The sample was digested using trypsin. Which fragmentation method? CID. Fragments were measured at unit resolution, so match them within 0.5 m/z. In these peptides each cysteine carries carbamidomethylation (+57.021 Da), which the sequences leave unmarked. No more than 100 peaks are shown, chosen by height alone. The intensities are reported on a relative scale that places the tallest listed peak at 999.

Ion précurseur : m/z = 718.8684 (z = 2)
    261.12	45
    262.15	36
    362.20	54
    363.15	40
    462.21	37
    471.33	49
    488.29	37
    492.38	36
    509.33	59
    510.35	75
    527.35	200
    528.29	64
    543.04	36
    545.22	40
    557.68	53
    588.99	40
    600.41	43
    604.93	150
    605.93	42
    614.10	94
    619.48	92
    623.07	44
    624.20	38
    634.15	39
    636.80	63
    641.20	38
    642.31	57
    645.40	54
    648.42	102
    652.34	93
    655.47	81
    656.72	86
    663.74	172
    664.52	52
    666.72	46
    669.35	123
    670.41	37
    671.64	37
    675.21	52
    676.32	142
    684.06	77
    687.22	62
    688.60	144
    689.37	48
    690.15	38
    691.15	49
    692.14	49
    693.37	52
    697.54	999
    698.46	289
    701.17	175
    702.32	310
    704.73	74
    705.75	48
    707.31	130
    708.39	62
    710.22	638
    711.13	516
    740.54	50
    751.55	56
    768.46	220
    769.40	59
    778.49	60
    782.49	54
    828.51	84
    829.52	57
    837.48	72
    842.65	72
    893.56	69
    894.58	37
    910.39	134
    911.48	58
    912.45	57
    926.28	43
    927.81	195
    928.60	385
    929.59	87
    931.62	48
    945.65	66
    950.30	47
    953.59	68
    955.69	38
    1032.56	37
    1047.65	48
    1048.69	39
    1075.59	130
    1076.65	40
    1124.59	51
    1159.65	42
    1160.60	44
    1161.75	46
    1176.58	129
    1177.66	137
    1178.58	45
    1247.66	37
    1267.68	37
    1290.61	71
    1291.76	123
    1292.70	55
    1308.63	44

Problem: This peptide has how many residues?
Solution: Peptide length = 11 residues.

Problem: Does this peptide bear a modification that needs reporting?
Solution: Yes. Reportable: carbamylation on the N-terminus.

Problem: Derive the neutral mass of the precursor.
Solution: Result 1435.722 Da; calc: (m/z − 1.00728) × 2.

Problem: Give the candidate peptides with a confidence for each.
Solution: [Carbamyl]-LRVDQICFTNK
ID confidence: 0.85
Alternatives: none of these (prob. 0.15)

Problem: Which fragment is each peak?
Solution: 261.12 y2, 362.20 y3, 492.38 y4-NH3, 510.35 b4-NH3, 527.35 b4, 528.29 b4 M+1, 652.34 y5-NH3, 655.47 b5, 669.35 y5, 670.41 y5 M+1, 710.22 precursor-H2O 2+, 768.46 b6, 769.40 b6 M+1, 782.49 y6, 910.39 y7, 928.60 b7, 929.59 b7 M+1, 1075.59 b8, 1076.65 b8 M+1, 1124.59 y9, 1159.65 b9-NH3, 1176.58 b9, 1290.61 b10